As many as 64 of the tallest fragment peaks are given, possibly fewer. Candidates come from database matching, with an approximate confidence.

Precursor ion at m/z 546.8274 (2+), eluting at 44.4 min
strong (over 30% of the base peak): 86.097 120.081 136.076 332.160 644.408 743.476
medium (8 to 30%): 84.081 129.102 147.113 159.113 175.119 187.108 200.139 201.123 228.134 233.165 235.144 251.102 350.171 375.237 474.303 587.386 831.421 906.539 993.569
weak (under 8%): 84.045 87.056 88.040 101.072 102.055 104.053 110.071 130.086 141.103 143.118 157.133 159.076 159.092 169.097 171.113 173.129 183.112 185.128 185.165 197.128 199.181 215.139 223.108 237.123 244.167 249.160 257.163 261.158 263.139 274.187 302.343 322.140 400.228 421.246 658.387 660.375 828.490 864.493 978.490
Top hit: VSYVGLVTVR
Chance of being right: 90%
Lower-ranked matches: n/a
PTMs: none | Calculated mass: 1091.6339 Da | Error: +5.8 ppm | Share of listed intensity explained: 67% | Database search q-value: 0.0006 | From protein: IgGFc-binding protein (FCGBP, Q9Y6R7) | Order not fixed by the main ion series: none
Peak assignments:
- 86.10: imm. L/I
- 136.08: imm. Y
- 143.12: int. GL-CO
- 159.11: a_2
- 169.10: b_2-H2O
- 171.11: int. GL
- 173.13: int. VT-CO
- 175.12: y_1
- 183.11: int. VT-H2O
- 187.11: b_2
- 201.12: int. VT
- 223.11: int. SY-CO
- 235.14: int. YV-CO
- 251.10: int. SY
- 257.16: y_2-NH3
- 263.14: int. YV
- 274.19: y_2
- 332.16: b_3-H2O
- 350.17: b_3
- 375.24: y_3
- 474.30: y_4
- 587.39: y_5
- 644.41: y_6
- 743.48: y_7
- 906.54: y_8
- 993.57: y_9

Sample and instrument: For digestion, trypsin was used.